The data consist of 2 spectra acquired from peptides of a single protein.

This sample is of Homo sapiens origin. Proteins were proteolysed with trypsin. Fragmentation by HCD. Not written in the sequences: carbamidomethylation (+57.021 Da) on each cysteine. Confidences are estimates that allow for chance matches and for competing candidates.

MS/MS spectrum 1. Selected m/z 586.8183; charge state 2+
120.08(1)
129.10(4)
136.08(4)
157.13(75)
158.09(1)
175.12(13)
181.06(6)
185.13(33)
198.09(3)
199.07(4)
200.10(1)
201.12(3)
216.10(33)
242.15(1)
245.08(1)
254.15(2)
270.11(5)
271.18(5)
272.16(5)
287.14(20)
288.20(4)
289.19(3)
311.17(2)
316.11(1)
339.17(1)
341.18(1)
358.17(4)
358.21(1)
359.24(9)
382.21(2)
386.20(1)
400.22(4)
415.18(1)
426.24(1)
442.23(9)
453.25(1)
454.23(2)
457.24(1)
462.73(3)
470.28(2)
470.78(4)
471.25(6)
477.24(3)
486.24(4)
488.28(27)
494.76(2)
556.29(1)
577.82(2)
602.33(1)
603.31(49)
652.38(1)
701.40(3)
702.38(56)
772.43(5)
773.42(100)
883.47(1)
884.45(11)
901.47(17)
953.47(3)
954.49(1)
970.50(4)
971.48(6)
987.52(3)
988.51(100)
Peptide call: AISQAVDQ(deam)ALR
Est. probability: 0.99
Also possible: nothing close
Peaks accounted for:
175.12  y1
288.20  y2
359.24  y3
488.28  y4
603.31  y5
702.38  y6
773.42  y7
901.47  y8
988.51  y9
494.76  y9^2
185.13  b2
272.16  b3
400.22  b4
471.25  b5
158.09  y1-NH3
271.18  y2-NH3
470.28  y4-H2O
883.47  y8-H2O
884.45  y8-NH3
442.23  y8-H2O^2
970.50  y9-H2O
971.48  y9-NH3
486.24  y9-NH3^2
254.15  b3-H2O
382.21  b4-H2O
453.25  b5-H2O
454.23  b5-NH3
157.13  a2
577.82  prec-H2O^2
198.09  internal-SQ-H2O
200.10  internal-QA
201.12  internal-IS
216.10  internal-SQ
245.08  internal-DQ(deam)
287.14  internal-SQA
316.11  internal-DQ(deam)A
386.20  internal-SQAV
415.18  internal-AVDQ(deam)

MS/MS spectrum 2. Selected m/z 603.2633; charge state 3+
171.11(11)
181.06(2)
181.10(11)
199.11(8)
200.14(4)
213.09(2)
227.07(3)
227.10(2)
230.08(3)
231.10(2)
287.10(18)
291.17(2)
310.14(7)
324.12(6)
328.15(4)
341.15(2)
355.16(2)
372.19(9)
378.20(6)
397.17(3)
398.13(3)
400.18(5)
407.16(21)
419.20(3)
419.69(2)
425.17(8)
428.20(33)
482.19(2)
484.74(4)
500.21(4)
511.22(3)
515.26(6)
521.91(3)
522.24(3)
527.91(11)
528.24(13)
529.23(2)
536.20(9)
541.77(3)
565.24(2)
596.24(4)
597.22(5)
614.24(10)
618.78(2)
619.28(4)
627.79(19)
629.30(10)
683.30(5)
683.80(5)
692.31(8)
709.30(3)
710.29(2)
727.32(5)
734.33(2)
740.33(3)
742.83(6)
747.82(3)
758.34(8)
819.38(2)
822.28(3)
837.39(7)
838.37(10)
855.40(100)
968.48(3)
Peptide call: (pyro)-QDPTEGDNLPENHSGSK
Est. probability: 0.99
Also possible: nothing close
Peaks accounted for:
291.17  y3
378.20  y4
515.26  y5
629.30  y6
758.34  y7
855.40  y8
428.20  y8^2
968.48  y9
484.74  y9^2
541.77  y10^2
627.79  y12^2
692.31  y13^2
742.83  y14^2
527.91  y15^3
227.07  b2
324.12  b3
425.17  b4
740.33  y7-H2O
837.39  y8-H2O
838.37  y8-NH3
419.20  y8-H2O^2
419.69  y8-NH3^2
618.78  y12-H2O^2
619.28  y12-NH3^2
683.30  y13-H2O^2
683.80  y13-NH3^2
734.33  y14-NH3^2
407.16  b4-H2O
536.20  b5-H2O
822.28  b8-H2O
397.17  a4
171.11  internal-PT-CO
181.10  internal-PT-H2O
199.11  internal-PT
213.09  internal-DP
227.10  internal-PE
230.08  internal-DN
231.10  internal-TE
287.10  internal-GDN
310.14  internal-PTE-H2O
328.15  internal-PTE
341.15  internal-PEN
400.18  internal-GDNL
565.24  internal-PENHS
614.24  internal-PTEGDN
528.24  y15^3+i

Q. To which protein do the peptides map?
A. Alsin (ALS2, Q96Q42).